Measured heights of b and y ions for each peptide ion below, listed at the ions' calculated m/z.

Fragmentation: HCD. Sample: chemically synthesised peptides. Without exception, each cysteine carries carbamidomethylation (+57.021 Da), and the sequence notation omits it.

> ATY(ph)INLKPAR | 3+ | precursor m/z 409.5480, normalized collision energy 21
(173.092 110) = b(2)
(175.119 20) = y(1)
(236.156 10) = y(4)(2+)
(343.209 290) = y(3)
(349.719 40) = y(6)(2+)
(406.261 110) = y(7)(2+)
(416.122 20) = b(3)
(471.304 60) = y(4)
(527.776 1000) = y(8)(2+)
(529.206 10) = b(4)
(578.300 860) = y(9)(2+)
(584.388 20) = y(5)
(643.249 40) = b(5)
(698.431 20) = y(6)
(756.333 30) = b(6)
(811.515 10) = y(7)

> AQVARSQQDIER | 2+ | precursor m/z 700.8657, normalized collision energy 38
(175.119 930) = y(1)
(200.103 820) = b(2)
(299.171 190) = b(3)
(304.162 90) = y(2)
(370.208 30) = b(4)
(417.246 730) = y(3)
(492.746 40) = b(9)(2+)
(526.310 90) = b(5)
(532.273 100) = y(4)
(551.784 30) = y(9)(2+)
(601.318 50) = y(10)(2+)
(613.342 40) = b(6)
(660.331 80) = y(5)
(741.400 70) = b(7)
(788.390 70) = y(6)
(869.459 70) = b(8)
(875.422 320) = y(7)
(984.486 1000) = b(9)
(1097.570 60) = b(10)
(1102.560 30) = y(9)
(1226.612 230) = b(11)

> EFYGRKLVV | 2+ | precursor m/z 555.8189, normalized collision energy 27
(118.086 62) = y(1)
(217.155 375) = y(2)
(277.118 500) = b(2)
(417.763 500) = y(7)(2+)
(447.745 312) = b(7)(2+)
(491.298 500) = y(8)(2+)
(497.279 938) = b(8)(2+)
(671.456 500) = y(6)
(781.399 188) = b(6)
(834.520 1000) = y(7)
(894.483 375) = b(7)
(993.552 62) = b(8)

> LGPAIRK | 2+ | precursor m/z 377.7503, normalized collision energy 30
(147.113 30) = y(1)
(171.113 90) = b(2)
(292.698 1000) = y(5)(2+)
(303.214 30) = y(2)
(321.208 490) = y(6)(2+)
(339.203 10) = b(4)
(416.298 130) = y(3)
(487.335 340) = y(4)
(584.388 310) = y(5)
(641.409 510) = y(6)

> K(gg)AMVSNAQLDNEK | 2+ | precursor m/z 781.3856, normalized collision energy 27
(147.113 80) = y(1)
(314.182 340) = b(2)
(390.198 140) = y(3)
(445.223 440) = b(3)
(505.225 180) = y(4)
(544.291 440) = b(4)
(618.309 200) = y(5)
(631.323 60) = b(5)
(708.333 50) = b(12)(2+)
(746.368 110) = y(6)
(816.403 80) = b(7)
(817.405 200) = y(7)
(931.448 270) = y(8)
(944.462 80) = b(8)
(1018.480 1000) = y(9)
(1057.546 110) = b(9)
(1117.548 620) = y(10)
(1172.573 60) = b(10)
(1248.589 920) = y(11)
(1319.626 200) = y(12)

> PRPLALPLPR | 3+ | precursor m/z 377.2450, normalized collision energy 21
(232.653 10) = b(4)(2+)
(241.658 410) = y(4)(2+)
(254.161 20) = b(2)
(268.171 110) = b(5)(2+)
(272.172 140) = y(2)
(298.200 30) = y(5)(2+)
(324.713 130) = b(6)(2+)
(373.240 30) = b(7)(2+)
(385.256 60) = y(3)
(464.298 30) = b(4)
(482.309 1000) = y(4)
(535.335 770) = b(5)
(595.393 20) = y(5)
(648.419 250) = b(6)

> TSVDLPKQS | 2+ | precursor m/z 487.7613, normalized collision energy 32
(106.050 40) = y(1)
(189.087 450) = b(2)
(234.108 170) = y(2)
(286.674 10) = y(5)(2+)
(288.155 20) = b(3)
(362.203 110) = y(3)
(403.182 140) = b(4)
(459.256 1000) = y(4)
(516.266 20) = b(5)
(572.340 250) = y(5)
(687.367 330) = y(6)
(786.436 180) = y(7)
(873.468 50) = y(8)

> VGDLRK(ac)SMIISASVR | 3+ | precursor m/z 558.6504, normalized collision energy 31
(157.097 30) = b(2)
(175.119 100) = y(1)
(361.219 50) = y(3)
(399.727 150) = b(7)(2+)
(432.257 200) = y(4)
(465.247 100) = b(8)(2+)
(519.289 1000) = y(5)
(632.373 890) = y(6)
(701.914 240) = y(12)(2+)
(745.457 350) = y(7)
(759.427 190) = y(13)(2+)
(787.938 550) = y(14)(2+)
(798.447 120) = b(7)
(876.497 30) = y(8)
(929.487 500) = b(8)
(1042.571 270) = b(9)

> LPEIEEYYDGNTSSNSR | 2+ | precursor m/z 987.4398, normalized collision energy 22
(175.119 100) = y(1)
(211.144 170) = b(2)
(262.151 80) = y(2)
(340.187 720) = b(3)
(376.194 90) = y(3)
(453.271 370) = b(4)
(463.226 190) = y(4)
(550.258 250) = y(5)
(582.313 530) = b(5)
(651.306 300) = y(6)
(711.356 600) = b(6)
(765.349 120) = y(7)
(817.850 50) = y(14)(2+)
(822.370 880) = y(8)
(874.419 530) = b(7)
(882.371 50) = y(15)(2+)
(930.898 1000) = y(16)(2+)
(937.397 760) = y(9)
(1037.483 300) = b(8)
(1100.460 960) = y(10)
(1152.510 460) = b(9)
(1209.531 50) = b(10)
(1263.524 700) = y(11)
(1323.574 90) = b(11)
(1392.566 480) = y(12)
(1424.622 40) = b(12)
(1521.609 600) = y(13)
(1634.693 230) = y(14)
(1712.729 30) = b(15)
(1763.735 90) = y(15)

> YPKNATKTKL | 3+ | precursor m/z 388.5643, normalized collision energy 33
(132.102 220) = y(1)
(260.197 380) = y(2)
(261.123 110) = b(2)
(361.245 300) = y(3)
(388.237 80) = y(7)(2+)
(452.285 520) = y(8)(2+)
(489.340 430) = y(4)
(500.811 920) = y(9)(2+)
(574.298 100) = b(5)
(590.387 260) = y(5)
(661.424 280) = y(6)
(775.467 1000) = y(7)
(903.562 270) = y(8)

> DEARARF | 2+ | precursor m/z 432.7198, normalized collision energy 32
(166.086 190) = y(1)
(245.077 370) = b(2)
(310.685 990) = y(5)(2+)
(322.187 60) = y(2)
(350.180 170) = b(6)(2+)
(375.206 1000) = y(6)(2+)
(393.224 270) = y(3)
(472.215 40) = b(4)
(543.252 40) = b(5)

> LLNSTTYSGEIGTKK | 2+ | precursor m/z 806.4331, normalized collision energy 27
(147.113 100) = y(1)
(227.175 390) = b(2)
(275.208 50) = y(2)
(341.218 310) = b(3)
(428.250 90) = b(4)
(433.277 230) = y(4)
(546.361 170) = y(5)
(636.328 100) = y(12)(2+)
(693.349 1000) = y(13)(2+)
(732.425 310) = y(7)
(749.891 380) = y(14)(2+)
(819.457 450) = y(8)
(982.520 550) = y(9)
(1083.568 740) = y(10)
(1184.616 430) = y(11)
(1271.648 440) = y(12)
(1385.691 520) = y(13)

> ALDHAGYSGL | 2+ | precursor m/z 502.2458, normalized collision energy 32
(132.102 520) = y(1)
(185.128 40) = b(2)
(189.123 480) = y(2)
(276.155 1000) = y(3)
(300.155 30) = b(3)
(408.188 20) = b(8)(2+)
(436.698 20) = b(9)(2+)
(437.214 180) = b(4)
(508.251 230) = b(5)
(565.273 220) = b(6)
(728.336 260) = b(7)
(815.368 140) = b(8)
(819.363 60) = y(8)
(872.390 190) = b(9)